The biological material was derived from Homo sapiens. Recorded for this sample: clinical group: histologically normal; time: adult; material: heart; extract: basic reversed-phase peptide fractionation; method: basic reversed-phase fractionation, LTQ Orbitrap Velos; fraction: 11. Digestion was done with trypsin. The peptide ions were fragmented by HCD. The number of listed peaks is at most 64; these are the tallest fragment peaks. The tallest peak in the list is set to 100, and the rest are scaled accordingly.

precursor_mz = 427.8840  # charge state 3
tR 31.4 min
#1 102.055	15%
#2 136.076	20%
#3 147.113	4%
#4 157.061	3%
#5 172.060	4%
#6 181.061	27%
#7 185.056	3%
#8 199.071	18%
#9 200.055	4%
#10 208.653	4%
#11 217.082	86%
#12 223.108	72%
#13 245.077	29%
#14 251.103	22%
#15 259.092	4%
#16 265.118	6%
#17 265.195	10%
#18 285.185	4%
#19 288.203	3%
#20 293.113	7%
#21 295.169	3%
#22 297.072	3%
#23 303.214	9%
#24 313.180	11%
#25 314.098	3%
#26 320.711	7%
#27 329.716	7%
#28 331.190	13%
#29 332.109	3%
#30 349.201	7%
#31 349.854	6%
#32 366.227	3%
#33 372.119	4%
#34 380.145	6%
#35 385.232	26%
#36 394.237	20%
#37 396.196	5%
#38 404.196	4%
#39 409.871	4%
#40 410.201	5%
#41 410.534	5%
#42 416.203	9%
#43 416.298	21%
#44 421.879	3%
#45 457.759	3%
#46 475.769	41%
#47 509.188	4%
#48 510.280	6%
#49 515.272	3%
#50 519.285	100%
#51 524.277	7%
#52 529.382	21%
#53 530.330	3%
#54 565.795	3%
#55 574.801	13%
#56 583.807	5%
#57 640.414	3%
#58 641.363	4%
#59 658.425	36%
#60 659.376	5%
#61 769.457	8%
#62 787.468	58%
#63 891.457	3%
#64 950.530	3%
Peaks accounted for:
ion	m/z
y8(2+)	519.285
a2	217.082
SY-CO internal	223.108
y6	787.468
y7(2+)	475.769
y5	658.425
b2	245.077
y6-H2O(2+)	385.232
SY internal	251.103
y4	529.382
y3	416.298
Imm-Y	136.076
y6(2+)	394.237
Imm-E	102.055
y9-H2O(2+)	574.801
y4(2+)	265.195
y2	303.214
y6-H2O	769.457
y5(2+)	329.716
y5-H2O(2+)	320.711
YE internal	293.113
ESY internal	380.145
y8-H2O(2+)	510.280
YE-CO internal	265.118
y9(2+)	583.807
EE internal	259.092
y1	147.113
y3(2+)	208.653
ESYE internal	509.188
y5-H2O	640.414
b3	332.109
y7	950.530
p-H2O(3+)	421.879
b3-H2O	314.098
ID: DESYEELLRK
How sure: 0.99
PTMs: none | Mass error: +4.1 ppm | Explained intensity: 79% | Protein match: Titin (TTN, Q8WZ42) | Position in protein: 2024-2033 | Precursor neutral mass: 1280.630 Da